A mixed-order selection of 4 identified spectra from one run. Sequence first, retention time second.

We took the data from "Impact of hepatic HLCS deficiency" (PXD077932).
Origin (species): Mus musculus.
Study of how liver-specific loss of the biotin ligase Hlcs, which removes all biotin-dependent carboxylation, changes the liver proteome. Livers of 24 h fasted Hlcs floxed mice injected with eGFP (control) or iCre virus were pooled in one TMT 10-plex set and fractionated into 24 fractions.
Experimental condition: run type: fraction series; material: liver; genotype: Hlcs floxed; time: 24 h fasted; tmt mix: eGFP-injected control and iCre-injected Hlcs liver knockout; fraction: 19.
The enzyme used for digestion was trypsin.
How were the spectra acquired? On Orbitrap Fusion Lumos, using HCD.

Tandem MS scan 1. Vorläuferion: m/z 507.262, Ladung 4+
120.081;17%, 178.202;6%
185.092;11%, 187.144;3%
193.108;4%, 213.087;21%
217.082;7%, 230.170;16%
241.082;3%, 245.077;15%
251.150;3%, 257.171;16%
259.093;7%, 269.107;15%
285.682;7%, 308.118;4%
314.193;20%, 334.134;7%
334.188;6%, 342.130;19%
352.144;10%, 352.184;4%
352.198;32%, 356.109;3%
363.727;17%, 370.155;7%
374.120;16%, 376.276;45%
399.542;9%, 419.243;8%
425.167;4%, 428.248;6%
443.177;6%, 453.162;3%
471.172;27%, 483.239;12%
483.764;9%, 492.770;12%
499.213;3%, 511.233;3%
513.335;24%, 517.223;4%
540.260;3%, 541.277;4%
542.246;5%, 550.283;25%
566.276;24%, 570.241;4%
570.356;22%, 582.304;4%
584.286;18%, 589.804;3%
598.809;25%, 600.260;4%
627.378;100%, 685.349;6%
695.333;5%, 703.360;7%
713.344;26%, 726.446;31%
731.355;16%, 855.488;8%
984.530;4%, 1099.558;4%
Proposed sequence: TIHMTFVPDEEVGGHK(+229.16)
Certainty: almost certain, 99%
Matched peaks: 120.081 immonium F, 185.092 int(PD-CO), 187.144 a2, 213.087 int(PD), 217.082 int(DE-CO), 230.170 whole tag, 241.082 int(EE-H2O), 245.077 int(DE), 251.150 int(IH), 257.171 y2++, 259.093 int(EE), 269.107 int(HM), 285.682 y3++, 314.193 y4++, 334.188 b3-H2O, 342.130 int(PDE), 352.144 int(HMT-H2O), 352.198 b3, 356.109 int(DEE-H2O), 363.727 y5++, 370.155 int(HMT), 374.120 int(DEE), 376.276 y1, 399.542 y9+++, 419.243 y6-H2O++, 428.248 y6++, 471.172 int(PDEE), 483.239 b4, 483.764 y7-H2O++, 492.770 y7++, 513.335 y2, 517.223 int(HMTF), 541.277 y8-H2O++, 550.283 y8++, 566.276 b5-H2O, 570.241 int(PDEEV), 570.356 y3, 584.286 b5, 589.804 y9-H2O++, 598.809 y9++, 627.378 y4, 703.360 a6, 713.344 b6-H2O, 726.446 y5, 731.355 b6, 855.488 y6, 984.530 y7, 1099.558 y8
RT (min): 52.0

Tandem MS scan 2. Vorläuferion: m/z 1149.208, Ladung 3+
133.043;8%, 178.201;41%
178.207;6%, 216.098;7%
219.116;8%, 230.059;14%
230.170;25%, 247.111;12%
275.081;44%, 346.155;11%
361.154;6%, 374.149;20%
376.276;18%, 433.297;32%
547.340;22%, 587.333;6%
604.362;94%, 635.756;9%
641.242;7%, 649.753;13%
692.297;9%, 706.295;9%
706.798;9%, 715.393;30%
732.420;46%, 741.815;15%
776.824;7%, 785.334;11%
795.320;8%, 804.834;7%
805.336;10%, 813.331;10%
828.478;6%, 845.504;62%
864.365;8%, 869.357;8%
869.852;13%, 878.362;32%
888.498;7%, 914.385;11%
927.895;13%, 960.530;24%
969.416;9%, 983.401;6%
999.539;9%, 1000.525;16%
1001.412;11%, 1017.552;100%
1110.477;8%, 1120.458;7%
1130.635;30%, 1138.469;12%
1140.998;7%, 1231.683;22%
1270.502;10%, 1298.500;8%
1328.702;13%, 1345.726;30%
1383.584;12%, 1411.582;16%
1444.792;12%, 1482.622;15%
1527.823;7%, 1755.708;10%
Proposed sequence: C(+57.02)NVSNTHTSHC(+57.02)LASGEVM(+15.99)VNTLGDLQGNGK(+229.16)
Certainty: almost certain, 99%
Matched peaks: 133.043 a1, 216.098 int(NT), 219.116 int(VM(+15.99)-CO), 230.170 whole tag, 247.111 int(VM(+15.99)), 275.081 b2, 346.155 a3, 361.154 int(M(+15.99)VN), 374.149 b3, 376.276 y1, 433.297 y2, 547.340 y3, 587.333 y4-NH3, 604.362 y4, 641.242 b11-NH3++, 649.753 b11++, 706.295 b12++, 706.798 b12++ isotope, 715.393 y5-NH3, 732.420 y5, 741.815 b13++, 776.824 b14-NH3++, 785.334 b14++, 795.320 b7-H2O, 804.834 b15-H2O++, 805.336 b15-H2O++ isotope, 813.331 b7, 828.478 y6-NH3, 845.504 y6, 869.357 b16-H2O++, 869.852 b16-NH3++, 878.362 b16++, 914.385 b8, 927.895 b17++, 960.530 y7, 983.401 b9-H2O, 999.539 y8-H2O, 1000.525 y8-NH3, 1001.412 b9, 1017.552 y8, 1110.477 a10, 1120.458 b10-H2O, 1130.635 y9, 1138.469 b10, 1231.683 y10, 1270.502 a11, 1298.500 b11, 1328.702 y11-NH3, 1345.726 y11, 1383.584 a12, 1411.582 b12, 1444.792 y12, 1482.622 b13, 1527.823 y13-CH4SO, 1755.708 b16
RT (min): 49.6

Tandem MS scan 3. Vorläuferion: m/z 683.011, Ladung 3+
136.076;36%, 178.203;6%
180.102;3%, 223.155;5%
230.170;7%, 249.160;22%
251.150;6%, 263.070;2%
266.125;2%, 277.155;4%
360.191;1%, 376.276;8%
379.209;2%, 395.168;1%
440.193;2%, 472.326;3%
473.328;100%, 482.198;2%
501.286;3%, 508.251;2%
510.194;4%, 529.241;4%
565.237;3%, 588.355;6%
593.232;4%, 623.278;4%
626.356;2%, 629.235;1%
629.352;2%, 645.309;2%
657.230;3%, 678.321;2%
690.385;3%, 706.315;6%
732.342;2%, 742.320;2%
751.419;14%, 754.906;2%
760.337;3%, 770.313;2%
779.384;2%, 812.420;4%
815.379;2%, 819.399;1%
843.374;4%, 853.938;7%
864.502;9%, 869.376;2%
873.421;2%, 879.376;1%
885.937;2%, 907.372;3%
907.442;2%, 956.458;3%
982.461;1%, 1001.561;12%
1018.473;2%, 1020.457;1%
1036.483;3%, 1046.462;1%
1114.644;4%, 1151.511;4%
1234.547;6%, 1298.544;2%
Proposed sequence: YLM(+15.99)DEGAHLHIYDPK(+229.16)
Certainty: almost certain, 99%
Matched peaks: 136.076 immonium Y, 223.155 int(HL-CO), 230.170 whole tag, 249.160 a2, 251.150 int(HL), 263.070 int(M(+15.99)D), 266.125 int(GAH), 277.155 b2, 360.191 b3-CH4SO, 376.276 y1, 379.209 int(GAHL), 395.168 int(EGAH), 473.328 y2, 501.286 y6++, 529.241 int(HIYD), 588.355 y3, 626.356 y8++, 690.385 y10++, 751.419 y4, 754.906 y11++, 812.420 y12++, 853.938 y13-CH4SO++, 864.502 y5, 869.376 b8-CH4SO, 885.937 y13++, 982.461 b9-CH4SO, 1001.561 y6, 1018.473 a9, 1046.462 b9, 1114.644 y7
RT (min): 51.4

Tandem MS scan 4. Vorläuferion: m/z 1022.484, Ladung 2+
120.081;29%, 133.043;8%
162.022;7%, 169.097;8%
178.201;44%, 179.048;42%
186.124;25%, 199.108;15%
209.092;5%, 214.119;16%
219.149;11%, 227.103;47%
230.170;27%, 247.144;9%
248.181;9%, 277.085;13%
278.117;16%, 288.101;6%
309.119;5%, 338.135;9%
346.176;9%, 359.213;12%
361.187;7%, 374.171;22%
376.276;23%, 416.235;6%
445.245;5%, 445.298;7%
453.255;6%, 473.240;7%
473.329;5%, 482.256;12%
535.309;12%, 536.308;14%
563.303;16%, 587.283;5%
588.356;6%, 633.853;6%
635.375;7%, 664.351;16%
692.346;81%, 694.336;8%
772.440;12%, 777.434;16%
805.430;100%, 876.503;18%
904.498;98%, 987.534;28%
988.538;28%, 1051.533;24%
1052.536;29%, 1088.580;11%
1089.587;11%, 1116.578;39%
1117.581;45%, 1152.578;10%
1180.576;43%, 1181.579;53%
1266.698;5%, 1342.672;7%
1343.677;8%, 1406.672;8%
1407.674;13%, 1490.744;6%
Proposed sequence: (+229.16)-EGFELVM(+15.99)EPEFVNVC(+57.02)
Certainty: almost certain, 99%
Matched peaks: 120.081 immonium F, 133.043 immonium C(cam), 179.048 y1, 230.170 whole tag, 278.117 y2, 359.213 b1, 361.187 int(FVN), 374.171 int(PEF), 416.235 b2, 473.240 int(PEFV), 535.309 a3, 563.303 b3, 587.283 int(PEFVN), 664.351 a4, 692.346 b4, 777.434 a5, 805.430 b5, 876.503 a6, 904.498 b6, 987.534 b7-CH4SO, 988.538 b7-CH4SO isotope, 1051.533 b7, 1052.536 b7 isotope, 1116.578 b8-CH4SO, 1117.581 b8-CH4SO isotope, 1152.578 a8, 1180.576 b8, 1181.579 b8 isotope, 1342.672 b10-CH4SO, 1343.677 b10-CH4SO isotope, 1406.672 b10
RT (min): 71.6